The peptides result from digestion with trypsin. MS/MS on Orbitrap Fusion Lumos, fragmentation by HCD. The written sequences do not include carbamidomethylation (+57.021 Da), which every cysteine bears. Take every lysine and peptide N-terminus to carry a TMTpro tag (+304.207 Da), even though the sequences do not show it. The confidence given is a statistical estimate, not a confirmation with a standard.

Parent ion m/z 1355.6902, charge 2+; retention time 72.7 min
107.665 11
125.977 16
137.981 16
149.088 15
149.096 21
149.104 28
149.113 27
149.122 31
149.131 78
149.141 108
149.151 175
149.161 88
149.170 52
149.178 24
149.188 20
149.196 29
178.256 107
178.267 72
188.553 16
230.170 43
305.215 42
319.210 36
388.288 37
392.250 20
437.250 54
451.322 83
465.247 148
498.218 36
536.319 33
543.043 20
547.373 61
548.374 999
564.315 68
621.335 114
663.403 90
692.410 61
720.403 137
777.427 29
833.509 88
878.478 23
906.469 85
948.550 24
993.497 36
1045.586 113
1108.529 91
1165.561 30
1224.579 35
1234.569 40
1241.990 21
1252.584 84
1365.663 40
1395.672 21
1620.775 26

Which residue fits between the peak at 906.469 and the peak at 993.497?
Difference 87.028, in line with serine (S) (residue mass 87.032).

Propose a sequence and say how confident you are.
CVGVGESDGSIWNPDGIDPK - near certain, 99%

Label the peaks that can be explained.
y1 (451.322), y2 (548.374), y3 (663.403), y5 (833.509), y7 (1045.586), b1 (465.247), b2 (564.315), b3 (621.335), b4 (720.403), b5 (777.427), b6 (906.469), b7 (993.497), b8 (1108.529), b9 (1165.561), b10 (1252.584), b11 (1365.663), b10-18 (1234.569), a1 (437.250), a2 (536.319), a4 (692.410), a6 (878.478), internal PDGID (498.218), intact tag (305.215)

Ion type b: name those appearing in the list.
b1, b2, b3, b4, b5, b6, b7, b8, b9, b10 and b11.

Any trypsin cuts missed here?
No missed sites.

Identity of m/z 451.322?
The signal at m/z 451.322 is annotated y1: the last residue (K), charge 1+.